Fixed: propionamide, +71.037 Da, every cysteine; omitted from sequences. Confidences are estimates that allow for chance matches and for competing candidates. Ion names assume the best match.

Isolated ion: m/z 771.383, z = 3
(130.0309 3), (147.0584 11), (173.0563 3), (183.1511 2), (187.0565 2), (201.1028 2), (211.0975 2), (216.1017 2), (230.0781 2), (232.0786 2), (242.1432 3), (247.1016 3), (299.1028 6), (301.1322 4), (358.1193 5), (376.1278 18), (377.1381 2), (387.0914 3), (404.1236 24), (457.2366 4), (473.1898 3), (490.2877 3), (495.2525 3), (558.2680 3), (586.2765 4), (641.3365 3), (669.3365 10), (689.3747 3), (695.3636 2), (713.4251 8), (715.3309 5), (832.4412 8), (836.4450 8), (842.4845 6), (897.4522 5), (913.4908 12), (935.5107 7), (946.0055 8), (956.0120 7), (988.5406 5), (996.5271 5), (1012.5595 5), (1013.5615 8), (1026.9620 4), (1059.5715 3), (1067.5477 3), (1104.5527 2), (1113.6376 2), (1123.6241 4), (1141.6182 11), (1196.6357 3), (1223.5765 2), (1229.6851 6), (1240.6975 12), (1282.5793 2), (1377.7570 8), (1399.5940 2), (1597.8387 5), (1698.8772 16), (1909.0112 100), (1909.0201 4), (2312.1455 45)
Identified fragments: 173.0563 -> b2, 230.0781 -> b3, 376.1278 -> a4, 404.1236 -> b4, 669.3365 -> PITGYH internal, 689.3747 -> y12++, 713.4251 -> y6, 842.4845 -> y7, 946.0055 -> y17-H2O++, 1012.5595 -> y9, 1026.9620 -> b19++, 1123.6241 -> y10-H2O, 1141.6182 -> y10, 1240.6975 -> y11, 1377.7570 -> y12, 1597.8387 -> y14, 1698.8772 -> y15, 1909.0201 -> y17, 2312.1455 -> precursor
Possible peptides: {"DGGCPITGYHVEVAEARPELK": "99%"}
Modified residues: only the fixed ones
Calculated mass: 2311.1267 Da
Bond coverage: 12 of 20
Order not shown by the fragments: D1-G2, P5-I6, G8-Y9, V13-A14, A16-E19, L20-K21

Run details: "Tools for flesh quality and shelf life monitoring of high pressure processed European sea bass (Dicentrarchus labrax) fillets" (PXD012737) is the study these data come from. This one is from Dicentrarchus labrax. The sample: run type: pooled QC. Protease used: trypsin. What were the spectra measured on? TripleTOF 5600.